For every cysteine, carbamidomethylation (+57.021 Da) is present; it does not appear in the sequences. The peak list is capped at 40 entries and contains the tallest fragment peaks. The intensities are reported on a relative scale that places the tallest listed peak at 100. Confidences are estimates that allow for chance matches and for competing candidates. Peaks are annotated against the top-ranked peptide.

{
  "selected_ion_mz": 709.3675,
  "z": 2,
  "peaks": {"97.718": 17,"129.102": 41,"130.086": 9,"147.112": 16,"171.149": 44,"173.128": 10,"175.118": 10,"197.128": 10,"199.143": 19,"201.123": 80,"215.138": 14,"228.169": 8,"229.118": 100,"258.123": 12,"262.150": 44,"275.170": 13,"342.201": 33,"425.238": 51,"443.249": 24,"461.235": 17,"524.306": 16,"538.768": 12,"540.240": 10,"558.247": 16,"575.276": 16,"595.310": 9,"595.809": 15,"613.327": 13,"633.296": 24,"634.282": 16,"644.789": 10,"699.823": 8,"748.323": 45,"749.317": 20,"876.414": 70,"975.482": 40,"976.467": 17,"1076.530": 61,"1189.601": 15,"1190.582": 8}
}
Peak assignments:
175.118 y_1 +R
262.150 y_2 +S
633.296 y_5 +EQN
748.323 y_6 +D
876.414 y_7 +K
975.482 y_8 +V
1076.530 y_9 +T
538.768 y_9^2+
595.310 y_10^2+ +I
229.118 b_2 +DI
342.201 b_3 +I
443.249 b_4 +T
425.238 b_4-H2O
524.306 b_5-H2O
201.123 a_2
197.128 IT-H2O internal
215.138 IT internal
228.169 VK internal
Sequence: DIITVKDEQNSR
Certainty: confident, 99%
Next best: none
Mods: none | Formula: C58H100N18O23 | Matched intensity: 64% | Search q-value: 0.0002 | Protein match: Small ribosomal subunit protein uS4c (rps4, P56799) | Taxon: Arabidopsis thaliana | Order taken from the database: D1-I2, E8-N10

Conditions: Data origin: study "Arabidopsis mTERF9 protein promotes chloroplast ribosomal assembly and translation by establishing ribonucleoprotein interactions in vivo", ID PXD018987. Biological source: Arabidopsis thaliana. For digestion, trypsin was used. Measurements were performed with Q Exactive as the instrument.